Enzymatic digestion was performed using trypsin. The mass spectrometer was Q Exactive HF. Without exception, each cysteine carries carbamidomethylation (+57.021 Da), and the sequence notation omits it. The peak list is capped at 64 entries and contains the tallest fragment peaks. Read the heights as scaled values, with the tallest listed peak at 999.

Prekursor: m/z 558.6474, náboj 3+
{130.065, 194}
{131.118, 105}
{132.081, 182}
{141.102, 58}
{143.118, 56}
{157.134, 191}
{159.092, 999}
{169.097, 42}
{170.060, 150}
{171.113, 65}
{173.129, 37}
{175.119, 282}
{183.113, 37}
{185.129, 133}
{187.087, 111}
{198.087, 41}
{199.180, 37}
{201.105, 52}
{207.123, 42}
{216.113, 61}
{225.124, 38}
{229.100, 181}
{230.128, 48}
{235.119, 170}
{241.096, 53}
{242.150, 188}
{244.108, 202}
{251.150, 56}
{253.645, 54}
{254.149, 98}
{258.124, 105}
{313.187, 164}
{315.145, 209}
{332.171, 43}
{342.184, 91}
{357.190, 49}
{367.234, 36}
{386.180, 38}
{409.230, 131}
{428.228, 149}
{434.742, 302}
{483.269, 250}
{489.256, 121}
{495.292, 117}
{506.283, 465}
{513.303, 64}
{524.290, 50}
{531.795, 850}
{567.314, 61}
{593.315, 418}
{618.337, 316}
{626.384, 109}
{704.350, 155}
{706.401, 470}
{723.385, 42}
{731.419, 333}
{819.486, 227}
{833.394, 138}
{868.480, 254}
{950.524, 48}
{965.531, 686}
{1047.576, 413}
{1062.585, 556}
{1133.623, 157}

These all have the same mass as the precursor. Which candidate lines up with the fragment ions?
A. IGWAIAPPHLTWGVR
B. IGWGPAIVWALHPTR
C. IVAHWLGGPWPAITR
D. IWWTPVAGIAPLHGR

A. Matching the b and y ions to the spectrum gives 14 for A, 3 for B, 1 for C and 1 for D.

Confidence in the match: 99%
Peak assignments: 141.10 [int. AP-CO]; 143.12 [a2]; 157.13 [int. AI-CO]; 159.09 [immonium W]; 169.10 [int. AP]; 171.11 [b2]; 175.12 [y1]; 185.13 [int. AI]; 207.12 [int. PH-CO]; 216.11 [int. GW-CO]; 230.13 [int. WA-CO]; 235.12 [int. PH]; 244.11 [int. GW]; 251.15 [int. HL]; 258.12 [int. WA]; 315.15 [int. GWA]; 332.17 [int. PPH]; 357.19 [b3]; 428.23 [b4]; 434.74 [y7 2+]; 483.27 [y8 2+]; 531.80 [y9 2+]; 567.31 [y10 2+]; 618.34 [y5]; 731.42 [y6]; 868.48 [y7]; 965.53 [y8]; 1062.59 [y9]; 1133.62 [y10]
Another precursor seems to contribute: IQAISLPMILSPPHR/3 at m/z 558.32, with 242.15 [b2]; 313.19 [b3]; 409.23 [y3]; 506.28 [y4]; 513.30 [b5]; 593.32 [y5]; 626.38 [b6]; 706.40 [y6]; 819.49 [y7]; 950.52 [y8]; 1047.58 [y9]